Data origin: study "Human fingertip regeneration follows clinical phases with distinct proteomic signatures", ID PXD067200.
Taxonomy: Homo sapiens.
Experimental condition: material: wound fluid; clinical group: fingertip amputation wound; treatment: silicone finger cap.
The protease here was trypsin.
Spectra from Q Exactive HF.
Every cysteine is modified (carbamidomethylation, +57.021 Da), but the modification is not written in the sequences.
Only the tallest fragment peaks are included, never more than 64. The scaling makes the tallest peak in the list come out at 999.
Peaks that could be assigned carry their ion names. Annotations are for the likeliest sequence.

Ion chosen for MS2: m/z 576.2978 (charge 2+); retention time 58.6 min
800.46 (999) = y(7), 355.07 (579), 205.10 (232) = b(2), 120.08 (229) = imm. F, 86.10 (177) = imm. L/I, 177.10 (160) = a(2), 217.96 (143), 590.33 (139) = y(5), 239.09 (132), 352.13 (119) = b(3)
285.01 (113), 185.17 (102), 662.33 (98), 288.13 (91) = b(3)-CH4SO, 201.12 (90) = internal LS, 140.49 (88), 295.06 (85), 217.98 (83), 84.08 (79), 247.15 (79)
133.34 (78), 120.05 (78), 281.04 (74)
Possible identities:
#1 GFM(+15.99)PLSTQVR | 0.60
Precursor neutral mass: 1150.581 Da